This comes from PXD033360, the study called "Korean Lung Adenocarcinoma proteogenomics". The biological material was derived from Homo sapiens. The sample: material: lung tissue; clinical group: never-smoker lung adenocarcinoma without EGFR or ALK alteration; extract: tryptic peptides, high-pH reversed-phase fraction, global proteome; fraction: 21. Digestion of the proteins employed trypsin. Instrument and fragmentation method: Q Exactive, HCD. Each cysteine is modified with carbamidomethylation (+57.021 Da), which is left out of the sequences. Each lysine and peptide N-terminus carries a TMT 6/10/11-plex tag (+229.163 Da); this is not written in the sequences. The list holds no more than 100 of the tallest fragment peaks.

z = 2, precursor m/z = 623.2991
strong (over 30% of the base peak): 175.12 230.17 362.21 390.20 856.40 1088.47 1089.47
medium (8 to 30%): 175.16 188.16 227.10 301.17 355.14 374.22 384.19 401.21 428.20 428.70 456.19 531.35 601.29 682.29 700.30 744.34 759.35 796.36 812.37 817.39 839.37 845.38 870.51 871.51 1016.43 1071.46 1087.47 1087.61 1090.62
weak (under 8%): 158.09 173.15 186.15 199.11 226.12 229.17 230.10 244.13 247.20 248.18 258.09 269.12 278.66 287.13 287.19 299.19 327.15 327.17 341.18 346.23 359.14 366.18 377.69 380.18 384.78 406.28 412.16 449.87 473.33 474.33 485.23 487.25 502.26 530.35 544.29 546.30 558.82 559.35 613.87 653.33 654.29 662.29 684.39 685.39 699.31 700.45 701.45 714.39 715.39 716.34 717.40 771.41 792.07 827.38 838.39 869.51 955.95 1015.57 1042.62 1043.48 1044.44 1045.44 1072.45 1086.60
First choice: CPPCTPER
Chance of being right: 0.99
PTMs: only the fixed ones | Calculated monoisotopic mass: 1244.5845 Da | Precursor mass error: -0.7 ppm | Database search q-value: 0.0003 | Source protein: Insulin-like growth factor-binding protein 2 (IGFBP2, P18065) | Species: Homo sapiens | Order taken from the database: P6-E7
Fragment assignments:
- y1-NH3, 158.09
- y1, 175.12
- TP internal, 199.11
- PE internal, 227.10
- PC-CO internal, 230.10
- tag ion, 230.17
- PC internal, 258.09
- y2-NH3, 287.13
- PPC internal, 355.14
- PCT internal, 359.14
- a1, 362.21
- y6++, 380.18
- y3-NH3, 384.19
- b1, 390.20
- y3, 401.21
- y7++, 428.70
- PPCT internal, 456.19
- y4-NH3, 485.23
- b2, 487.25
- y4, 502.26
- y5, 662.29
- PPCTPE internal, 682.29
- a4, 716.34
- b4, 744.34
- y6, 759.35
- a5, 817.39
- b5-H2O, 827.38
- y7-H2O, 838.39
- y7-NH3, 839.37
- b5, 845.38
- y7, 856.40